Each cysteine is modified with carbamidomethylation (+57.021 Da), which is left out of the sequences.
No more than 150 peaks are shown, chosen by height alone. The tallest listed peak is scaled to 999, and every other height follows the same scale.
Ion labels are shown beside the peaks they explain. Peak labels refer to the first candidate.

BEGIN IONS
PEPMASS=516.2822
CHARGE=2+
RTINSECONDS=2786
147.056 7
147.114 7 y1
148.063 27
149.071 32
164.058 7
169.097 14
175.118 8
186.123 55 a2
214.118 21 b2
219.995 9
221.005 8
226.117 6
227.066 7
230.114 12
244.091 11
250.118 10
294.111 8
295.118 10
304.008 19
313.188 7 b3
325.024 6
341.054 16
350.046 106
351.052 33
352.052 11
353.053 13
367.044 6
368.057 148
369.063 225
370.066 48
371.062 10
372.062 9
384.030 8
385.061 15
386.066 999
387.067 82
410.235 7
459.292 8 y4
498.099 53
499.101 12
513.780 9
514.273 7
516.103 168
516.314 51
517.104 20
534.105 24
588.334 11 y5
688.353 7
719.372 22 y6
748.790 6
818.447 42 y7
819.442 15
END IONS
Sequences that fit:
- NVVMEAIQK (0.90)
PTMs: none
Molecular formula: C44H78N12O14S
Precursor error: +1.7 ppm
Explained intensity: 7%
Backbone bonds with an ion: 5 of 8
From protein: Ribulose-phosphate 3-epimerase (rpe, Q6PBW9)
Taxon: Danio rerio

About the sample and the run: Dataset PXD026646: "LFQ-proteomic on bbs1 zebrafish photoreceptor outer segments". The sample material stems from Danio rerio. Sample details: material: photoreceptor outer segments (retina); genotype: bbs1 knockout; time: adult, 5 months; extract: sucrose gradient enriched outer segments. The protease used was trypsin. Measured on Q Exactive HF (HCD).